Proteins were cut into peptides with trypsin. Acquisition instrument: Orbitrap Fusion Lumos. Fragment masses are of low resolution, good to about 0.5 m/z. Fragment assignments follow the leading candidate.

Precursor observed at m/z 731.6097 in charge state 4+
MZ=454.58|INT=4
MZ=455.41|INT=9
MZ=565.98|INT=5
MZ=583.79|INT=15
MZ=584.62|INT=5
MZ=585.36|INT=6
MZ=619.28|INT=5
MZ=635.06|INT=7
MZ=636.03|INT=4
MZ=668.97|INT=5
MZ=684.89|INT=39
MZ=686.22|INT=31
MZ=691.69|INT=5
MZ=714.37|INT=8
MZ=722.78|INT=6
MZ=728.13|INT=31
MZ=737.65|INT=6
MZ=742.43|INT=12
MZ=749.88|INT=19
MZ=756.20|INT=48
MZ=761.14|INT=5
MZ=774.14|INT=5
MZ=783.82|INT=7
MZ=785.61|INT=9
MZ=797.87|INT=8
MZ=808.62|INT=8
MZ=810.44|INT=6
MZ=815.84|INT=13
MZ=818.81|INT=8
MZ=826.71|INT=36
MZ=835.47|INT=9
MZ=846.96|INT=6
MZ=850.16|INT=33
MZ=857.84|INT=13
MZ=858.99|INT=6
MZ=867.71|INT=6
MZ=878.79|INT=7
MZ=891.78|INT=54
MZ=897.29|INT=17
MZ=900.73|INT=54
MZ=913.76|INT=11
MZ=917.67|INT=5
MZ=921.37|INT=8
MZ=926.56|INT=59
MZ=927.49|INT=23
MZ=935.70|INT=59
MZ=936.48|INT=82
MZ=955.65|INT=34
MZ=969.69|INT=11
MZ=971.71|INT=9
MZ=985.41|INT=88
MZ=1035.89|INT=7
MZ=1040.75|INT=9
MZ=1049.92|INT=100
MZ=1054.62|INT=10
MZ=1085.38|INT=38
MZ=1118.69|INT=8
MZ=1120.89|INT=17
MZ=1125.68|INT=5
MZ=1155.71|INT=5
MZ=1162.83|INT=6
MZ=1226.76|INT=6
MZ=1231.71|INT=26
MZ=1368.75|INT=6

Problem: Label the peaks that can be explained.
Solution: y4 (454.58); y8 (826.71); y9 (955.65); y10 (1054.62); y11 (1125.68); y16++ (846.96); y22+++ (797.87); y23+++ (835.47); b10 (1118.69); b11 (1231.71); b12 (1368.75); b17++ (935.70); b18++ (985.41); b19++ (1049.92); b20++ (1085.38); b21++ (1120.89); y7-H2O (737.65); y8-H2O (808.62); b19-H2O++ (1040.75)

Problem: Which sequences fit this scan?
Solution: AYDAIVEREALHEAETAVEAATEAHAR 99%

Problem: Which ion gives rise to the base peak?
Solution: m/z 1049.92 is assigned as b19++, that is, the first 19 residues (AYDAIVEREALHEAETAVE), charge 2+.

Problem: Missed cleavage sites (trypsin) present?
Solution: 1 in total, after R8.

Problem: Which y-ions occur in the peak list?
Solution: y4, y8, y9, y10, y11, y16, y22 and y23.

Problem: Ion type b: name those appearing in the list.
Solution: b10, b11, b12, b17, b18, b19, b20 and b21.